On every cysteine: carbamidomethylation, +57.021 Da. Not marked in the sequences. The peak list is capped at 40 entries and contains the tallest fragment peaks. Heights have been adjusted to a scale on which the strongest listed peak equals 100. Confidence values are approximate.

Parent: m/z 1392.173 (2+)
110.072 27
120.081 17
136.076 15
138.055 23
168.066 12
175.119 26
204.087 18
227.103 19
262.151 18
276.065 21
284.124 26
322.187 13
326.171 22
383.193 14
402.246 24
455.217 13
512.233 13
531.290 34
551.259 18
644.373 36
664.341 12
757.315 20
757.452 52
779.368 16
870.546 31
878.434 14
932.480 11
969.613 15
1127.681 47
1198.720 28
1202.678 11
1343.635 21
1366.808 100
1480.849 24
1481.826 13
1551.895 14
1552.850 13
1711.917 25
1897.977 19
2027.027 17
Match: DCVGPEVEN[Deamidated]ACANPAAGTVILLENLR (fairly high, 95%)
Formula: C116H191N33O42S2 | Monoisotopic mass: 2782.3266 Da | Explained intensity: 69% | Backbone bonds with an ion: 16 of 25 | Protein match: Phosphoglycerate kinase 1 (Pgk1, P09411) | Position in protein: 98-123 | Taxon: Mus musculus | Precursor neutral mass: 2782.331 Da
Marked peaks: 175.119 -> y1+; 227.103 -> int(PE); 276.065 -> b2+; 284.124 -> int(GPE); 326.171 -> int(PEV); 383.193 -> int(VGPE); 402.246 -> y3+; 455.217 -> int(PEVE); 531.290 -> y4+; 644.373 -> y5+; 757.315 -> b7+; 757.452 -> y6+; 870.546 -> y7+; 969.613 -> y8+; 1127.681 -> y10+; 1198.720 -> y11+; 1366.808 -> y13+; 1480.849 -> y14+; 1551.895 -> y15+; 1711.917 -> y16+; 1897.977 -> y18+; 2027.027 -> y19+

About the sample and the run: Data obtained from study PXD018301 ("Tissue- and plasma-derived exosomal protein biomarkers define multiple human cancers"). Species in the dataset: Homo sapiens and Mus musculus. Sample details: strain: 4T1 (breast cancer cell line); material: exosomes from cell culture supernatant; extract: sequential ultracentrifugation, tryptic digest. Proteolytic enzyme: trypsin. Ions fragmented via HCD.